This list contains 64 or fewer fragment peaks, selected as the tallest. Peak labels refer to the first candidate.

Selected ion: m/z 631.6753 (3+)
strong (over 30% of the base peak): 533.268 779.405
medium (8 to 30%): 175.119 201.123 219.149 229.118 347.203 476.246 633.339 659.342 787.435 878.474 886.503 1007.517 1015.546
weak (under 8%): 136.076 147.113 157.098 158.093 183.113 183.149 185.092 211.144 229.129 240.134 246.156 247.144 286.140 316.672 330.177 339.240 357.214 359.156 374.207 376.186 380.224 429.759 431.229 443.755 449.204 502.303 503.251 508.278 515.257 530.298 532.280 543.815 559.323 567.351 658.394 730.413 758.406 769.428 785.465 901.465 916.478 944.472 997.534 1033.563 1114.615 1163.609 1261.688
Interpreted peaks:
y1	175.119
y2	246.156
y3	347.203
y4	476.246
y5	533.268
y6²⁺	316.672
y7	779.405
y8	878.474
y9	1007.517
y11	1163.609
b2	229.118
b3	357.214
b5	567.351
b6	730.413
b7	787.435
b8	886.503
b8²⁺	443.755
b9	1015.546
b9²⁺	508.278
b10	1114.615
b11	1261.688
y1-NH3	158.093
y2-NH3	229.129
y3-NH3	330.177
y5-H2O	515.257
y8-NH3²⁺	431.229
b7-H2O	769.428
b9-H2O	997.534
a2	201.123
internal-GV	157.098
internal-PL-CO	183.149
internal-PL	211.144
internal-VF-CO	219.149
internal-VF	247.144
internal-GVE	286.140
internal-KPL	339.240
internal-GETA	359.156
internal-PLY	374.207
internal-EVF	376.186
internal-YGVE	449.204
internal-KPLY	502.303
internal-PLYGV	530.298
internal-PLYGVE	659.342
imm Y	136.076
Proposed peptide: VEKPLYGVEVFVGETAR [99%]
Mods: none
Formula: C87H137N21O26
Calculated mass: 1892.0044 Da
Precursor mass error: -0.2 ppm
Matched intensity: 85%
Bonds covered: 14 of 16
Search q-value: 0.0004
Species: Mus musculus
Order not fixed by the main ion series: V1-E2, P4-L5

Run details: The sample was sourced from Mus musculus. Peptides were produced with trypsin as the protease. The data come from Q Exactive.